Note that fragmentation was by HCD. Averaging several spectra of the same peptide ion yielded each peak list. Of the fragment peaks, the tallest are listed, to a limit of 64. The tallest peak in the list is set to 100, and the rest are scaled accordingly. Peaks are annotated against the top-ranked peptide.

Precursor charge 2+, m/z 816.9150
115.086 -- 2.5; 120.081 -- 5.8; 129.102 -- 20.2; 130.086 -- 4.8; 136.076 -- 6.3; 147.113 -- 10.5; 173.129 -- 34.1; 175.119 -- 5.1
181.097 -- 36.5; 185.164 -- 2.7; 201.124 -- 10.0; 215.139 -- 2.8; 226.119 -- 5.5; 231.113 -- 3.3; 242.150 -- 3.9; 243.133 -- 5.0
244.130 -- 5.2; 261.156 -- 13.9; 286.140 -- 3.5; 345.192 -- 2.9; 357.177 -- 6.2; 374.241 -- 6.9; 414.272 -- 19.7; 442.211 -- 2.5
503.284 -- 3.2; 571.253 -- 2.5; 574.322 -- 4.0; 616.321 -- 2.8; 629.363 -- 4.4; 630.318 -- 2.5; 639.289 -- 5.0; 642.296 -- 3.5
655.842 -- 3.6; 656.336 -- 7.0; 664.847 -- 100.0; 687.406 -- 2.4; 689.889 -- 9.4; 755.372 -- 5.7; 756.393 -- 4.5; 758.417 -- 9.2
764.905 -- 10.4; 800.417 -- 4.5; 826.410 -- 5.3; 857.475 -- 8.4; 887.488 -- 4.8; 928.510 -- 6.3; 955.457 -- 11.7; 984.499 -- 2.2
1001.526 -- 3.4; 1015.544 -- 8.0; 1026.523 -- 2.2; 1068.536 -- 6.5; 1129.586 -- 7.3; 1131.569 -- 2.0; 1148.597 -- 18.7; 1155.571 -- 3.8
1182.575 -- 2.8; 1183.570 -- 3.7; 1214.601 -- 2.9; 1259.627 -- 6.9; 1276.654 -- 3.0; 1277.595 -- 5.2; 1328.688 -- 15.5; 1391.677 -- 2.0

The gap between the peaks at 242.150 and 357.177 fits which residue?
With a residue mass of 115.027, aspartate (D) matches the gap of 115.027.

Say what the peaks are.
120.081: immonium F; 129.102: y1-H2O; 130.086: y1-NH3; 147.113: y1; 242.150: b3; 286.140: int(GLD); 357.177: b4; 414.272: y4; 629.363: y6; 630.318: y12-NH3²⁺; 857.475: y8; 928.510: y9; 1015.544: y10; 1129.586: y11; 1259.627: y12-NH3; 1276.654: y12; 1391.677: y13

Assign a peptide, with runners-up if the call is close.
AGLDFNSAVESQPGIK (confidence 99%)

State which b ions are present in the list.
b3 and b4.

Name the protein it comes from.
Tryptophan biosynthesis protein TrpCF (trpC, P00909), residues 423 to 438.

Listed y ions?
y1, y4, y6, y8, y9, y10, y11, y12 and y13.